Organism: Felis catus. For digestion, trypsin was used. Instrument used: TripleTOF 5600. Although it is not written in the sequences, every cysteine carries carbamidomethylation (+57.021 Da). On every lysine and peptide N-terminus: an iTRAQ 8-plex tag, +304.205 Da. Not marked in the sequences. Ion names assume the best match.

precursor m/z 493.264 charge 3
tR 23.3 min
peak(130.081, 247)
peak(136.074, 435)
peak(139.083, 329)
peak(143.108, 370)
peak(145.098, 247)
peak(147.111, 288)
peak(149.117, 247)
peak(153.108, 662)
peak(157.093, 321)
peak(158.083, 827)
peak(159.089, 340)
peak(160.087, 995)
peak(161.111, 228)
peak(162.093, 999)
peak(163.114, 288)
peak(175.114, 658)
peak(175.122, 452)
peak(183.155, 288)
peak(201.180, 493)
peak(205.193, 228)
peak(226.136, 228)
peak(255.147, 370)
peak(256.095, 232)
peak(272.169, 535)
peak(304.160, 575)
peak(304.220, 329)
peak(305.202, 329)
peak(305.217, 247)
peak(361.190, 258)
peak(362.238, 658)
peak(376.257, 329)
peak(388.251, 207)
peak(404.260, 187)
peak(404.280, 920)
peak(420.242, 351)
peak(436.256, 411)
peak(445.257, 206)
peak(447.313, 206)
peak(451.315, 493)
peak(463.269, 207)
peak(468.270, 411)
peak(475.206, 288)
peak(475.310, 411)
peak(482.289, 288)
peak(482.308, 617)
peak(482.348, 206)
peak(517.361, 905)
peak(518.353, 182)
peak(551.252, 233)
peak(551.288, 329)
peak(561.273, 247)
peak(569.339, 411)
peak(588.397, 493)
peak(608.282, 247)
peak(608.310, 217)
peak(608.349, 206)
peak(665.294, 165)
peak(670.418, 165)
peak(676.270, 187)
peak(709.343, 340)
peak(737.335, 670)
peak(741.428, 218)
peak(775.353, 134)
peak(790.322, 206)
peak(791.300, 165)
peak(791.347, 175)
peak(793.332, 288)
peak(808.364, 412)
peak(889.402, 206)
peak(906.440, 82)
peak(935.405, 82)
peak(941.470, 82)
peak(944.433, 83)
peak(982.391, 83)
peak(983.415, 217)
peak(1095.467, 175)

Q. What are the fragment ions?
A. 175.12: y1 | 272.17: y2 | 482.31: y4 | 569.34: y5 | 741.43: y7 | 436.26: b1 | 551.29: b2 | 608.31: b3 | 737.34: b4 | 255.15: y2-NH3 | 305.22: tag ion

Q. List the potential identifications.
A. MDGEATSPLPR
How sure: 90%

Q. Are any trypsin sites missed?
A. There are none.

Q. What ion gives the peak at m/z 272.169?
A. The identity of the m/z 272.169 peak is y2: the last 2 residues (PR), charge 1+.

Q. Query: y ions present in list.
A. y1, y2, y4, y5 and y7.

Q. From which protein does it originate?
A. PH domain-containing protein (PHLDB1, A0ABI8A001), residues 1092 to 1102.